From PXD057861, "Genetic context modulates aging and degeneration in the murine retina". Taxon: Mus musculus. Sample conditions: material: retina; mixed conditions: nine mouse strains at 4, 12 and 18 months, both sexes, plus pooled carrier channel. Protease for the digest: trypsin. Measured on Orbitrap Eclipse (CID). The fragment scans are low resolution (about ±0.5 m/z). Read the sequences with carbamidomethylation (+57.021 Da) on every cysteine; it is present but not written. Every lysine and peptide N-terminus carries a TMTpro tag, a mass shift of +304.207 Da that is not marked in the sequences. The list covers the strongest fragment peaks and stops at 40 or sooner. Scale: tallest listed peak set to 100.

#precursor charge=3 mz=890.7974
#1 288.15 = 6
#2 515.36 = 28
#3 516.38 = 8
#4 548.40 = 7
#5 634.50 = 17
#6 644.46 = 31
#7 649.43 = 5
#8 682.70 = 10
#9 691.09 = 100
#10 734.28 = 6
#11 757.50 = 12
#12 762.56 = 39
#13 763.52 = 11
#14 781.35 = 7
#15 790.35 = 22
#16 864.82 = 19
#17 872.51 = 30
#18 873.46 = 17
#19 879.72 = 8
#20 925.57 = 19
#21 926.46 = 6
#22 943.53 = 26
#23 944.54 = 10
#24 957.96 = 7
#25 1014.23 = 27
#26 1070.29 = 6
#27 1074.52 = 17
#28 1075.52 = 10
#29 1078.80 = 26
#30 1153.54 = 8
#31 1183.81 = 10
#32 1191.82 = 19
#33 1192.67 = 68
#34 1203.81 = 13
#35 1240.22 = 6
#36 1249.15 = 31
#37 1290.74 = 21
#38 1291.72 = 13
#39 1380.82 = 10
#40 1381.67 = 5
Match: GSVTIYNNNLSEMADLENILR (99%)
Theoretical neutral mass: 2669.3655 Da | Mass error: +1.8 ppm | Bond coverage: 15 of 20 | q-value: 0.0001 | From protein: ABC-type organic anion transporter ABCA8B (Abca8b, Q8K440) | Species: Mus musculus | Measured neutral mass: 2669.370 Da
Fragment ions:
mz,ion
288.15,y2
515.36,y4
644.46,y5
757.50,y6
872.51,y7
943.53,y8
1074.52,y9
1290.74,y11
548.40,b3
649.43,b4
762.56,b5
925.57,b6
1153.54,b8
634.50,b9²⁺
1380.82,b10
691.09,b10²⁺
734.28,b11²⁺
957.96,b15²⁺
1014.23,b16²⁺
1078.80,b17²⁺
516.38,y4 isotope
763.52,b5 isotope
926.46,b6 isotope
944.54,y8 isotope
1075.52,y9 isotope
1291.72,y11 isotope
1381.67,b10 isotope